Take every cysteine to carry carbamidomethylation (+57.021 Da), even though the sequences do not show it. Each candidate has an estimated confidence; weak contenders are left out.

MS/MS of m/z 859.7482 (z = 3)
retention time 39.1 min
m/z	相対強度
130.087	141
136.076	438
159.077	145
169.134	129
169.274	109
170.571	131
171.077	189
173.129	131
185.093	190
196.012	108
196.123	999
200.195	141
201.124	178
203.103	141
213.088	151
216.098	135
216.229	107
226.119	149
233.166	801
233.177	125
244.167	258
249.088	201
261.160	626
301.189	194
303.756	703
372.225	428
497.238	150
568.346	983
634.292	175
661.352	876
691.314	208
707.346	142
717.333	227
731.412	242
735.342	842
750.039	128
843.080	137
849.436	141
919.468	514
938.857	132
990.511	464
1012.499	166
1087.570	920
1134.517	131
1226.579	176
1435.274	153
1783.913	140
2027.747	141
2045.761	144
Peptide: REQGYTPSGTGNQNPAGMYPVAGPK
Match confidence: high, 90%
Elemental formula: C110H169N33O37S | Calculated monoisotopic mass: 2576.2078 Da | Intensity explained: 47% | Cleavages seen: 11 of 24 | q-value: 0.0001 | Neutral mass: 2576.223 Da | Residues the ladder does not order: R1-Y5, P7-G11, N12-N14, G17-M18, P20-V21, P24-K25
Fragment matches: 244.17 (y2) | 301.19 (y3) | 372.23 (y4) | 568.35 (y6) | 731.41 (y7) | 919.47 (y9) | 990.51 (y10) | 1087.57 (y11) | 634.29 (b5) | 735.34 (b6) | 1134.52 (b11) | 130.09 (y1-NH3) | 717.33 (b6-H2O) | 707.35 (a6) | 159.08 (int(GT)) | 185.09 (int(PS)) | 216.10 (int(GTG)) | 226.12 (int(PAG)) | 136.08 (immonium Y)

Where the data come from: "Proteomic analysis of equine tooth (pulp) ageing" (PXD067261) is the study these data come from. The sample originates from Equus caballus. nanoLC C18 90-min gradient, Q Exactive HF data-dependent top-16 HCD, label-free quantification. The sample: material: dental pulp of cheek tooth; extract: guanidine hydrochloride extract. The digest was prepared with trypsin. Spectra were acquired on Q Exactive HF.